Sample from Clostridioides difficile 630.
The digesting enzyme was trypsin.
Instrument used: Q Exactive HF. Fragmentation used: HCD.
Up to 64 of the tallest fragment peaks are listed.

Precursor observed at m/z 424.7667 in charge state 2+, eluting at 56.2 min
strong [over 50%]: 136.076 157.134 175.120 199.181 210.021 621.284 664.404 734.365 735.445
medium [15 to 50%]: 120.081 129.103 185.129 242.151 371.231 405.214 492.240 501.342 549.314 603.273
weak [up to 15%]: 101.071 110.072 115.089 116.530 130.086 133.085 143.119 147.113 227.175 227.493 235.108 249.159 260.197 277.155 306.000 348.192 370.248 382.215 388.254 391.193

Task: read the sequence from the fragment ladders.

With m/z 424.7667 and charge 2+, the precursor has a neutral mass of 847.519 Da.

y series (read from the C-terminus; start 19.018, water plus a proton):
y1 147.113: +128.095 = K
y2 260.197: +113.084 = L/I
y3 388.254: +128.057 = Q
y4 501.342: +113.088 = L/I
y5 664.404: +163.062 = Y
y6 735.445: +71.041 = A
Remainder from the last y ion to MH+: 113.08 = L/I

The b-ion series, read from the N-terminus, with a start of 1.007 (one proton):
b2 185.129: +184.122 = possibly A + L/I
b3 348.192: +163.063 = Y

Matched peptide: LAYLQLK. Calculated mass: 847.517 Da. The steps do not tell L from I, so the letters chosen there are not shown by the ladders.

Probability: 99%
Ion assignments:
ion	m/z
y1	147.11
y2	260.20
y3	388.25
y4	501.34
y5	664.40
y6	735.45
b2	185.13
b3	348.19
y1-H2O	129.10
y1-NH3	130.09
y3-H2O	370.25
y3-NH3	371.23
a2	157.13
internal YLQ	405.21
imm(Q)	101.07
imm(Y)	136.08